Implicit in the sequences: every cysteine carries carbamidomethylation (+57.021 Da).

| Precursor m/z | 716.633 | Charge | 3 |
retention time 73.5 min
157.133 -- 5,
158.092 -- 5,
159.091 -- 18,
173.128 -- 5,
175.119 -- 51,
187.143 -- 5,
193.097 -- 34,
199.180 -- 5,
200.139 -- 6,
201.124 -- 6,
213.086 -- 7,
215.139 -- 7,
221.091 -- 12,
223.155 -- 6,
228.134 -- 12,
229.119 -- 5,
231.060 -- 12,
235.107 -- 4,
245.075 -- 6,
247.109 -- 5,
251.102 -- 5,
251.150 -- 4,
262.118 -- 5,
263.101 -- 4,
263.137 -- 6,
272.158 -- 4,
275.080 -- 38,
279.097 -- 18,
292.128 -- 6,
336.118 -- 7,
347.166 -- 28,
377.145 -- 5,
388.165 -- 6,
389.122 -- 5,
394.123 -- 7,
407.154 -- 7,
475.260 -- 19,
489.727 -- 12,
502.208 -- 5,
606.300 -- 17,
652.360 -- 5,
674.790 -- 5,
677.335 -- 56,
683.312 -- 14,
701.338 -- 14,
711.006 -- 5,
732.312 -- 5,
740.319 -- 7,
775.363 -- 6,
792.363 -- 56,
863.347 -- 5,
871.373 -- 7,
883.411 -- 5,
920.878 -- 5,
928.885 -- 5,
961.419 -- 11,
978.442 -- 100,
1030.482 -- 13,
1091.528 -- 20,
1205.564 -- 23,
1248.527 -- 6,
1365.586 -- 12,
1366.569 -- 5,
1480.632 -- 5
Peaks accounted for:
  175.119 y1
  347.166 y3
  475.260 y4
  606.300 y5
  677.335 y6
  792.363 y7
  978.442 y8
  489.727 y8²⁺
  1091.528 y9
  1205.564 y10
  1365.586 y11
  683.312 y11²⁺
  740.319 y12²⁺
  871.373 y14²⁺
  928.885 y15²⁺
  292.128 b3
  407.154 b4
  158.092 y1-NH3
  961.419 y8-NH3
  674.790 y11-NH3²⁺
  920.878 b16-H2O²⁺
  193.097 int. GY-CO
  200.139 int. NI-CO
  221.091 int. GY
  228.134 int. NI
  231.060 int. DD
  235.107 int. DF-CO
  251.102 int. YD-CO
  262.118 int. FN
  263.101 int. DF
  275.080 int. NC
  279.097 int. YD
  336.118 int. GYD
  377.145 int. DFN
  388.165 int. CNI
  389.122 int. NCN
  394.123 int. YDD
  502.208 int. NCNI
  159.091 W immonium
What it could be:
1. AGYDDFNCNIWDAMKGDR | 99%
Modified residues: only the fixed ones | Calculated mass: 2146.8837 Da | Explained intensity: 82% | Organism: Homo sapiens | Measured neutral mass: 2146.877 Da | Order not fixed by the main ion series: A1-Y3, D5-F6, G16-D17

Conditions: The sample is from Homo sapiens. Sample details: clinical group: rheumatoid arthritis; material: CD14+ monocytes; treatment: tocilizumab; time: 4 months; method: LC-MS/MS Q Exactive. The experiment used HCD for fragmentation.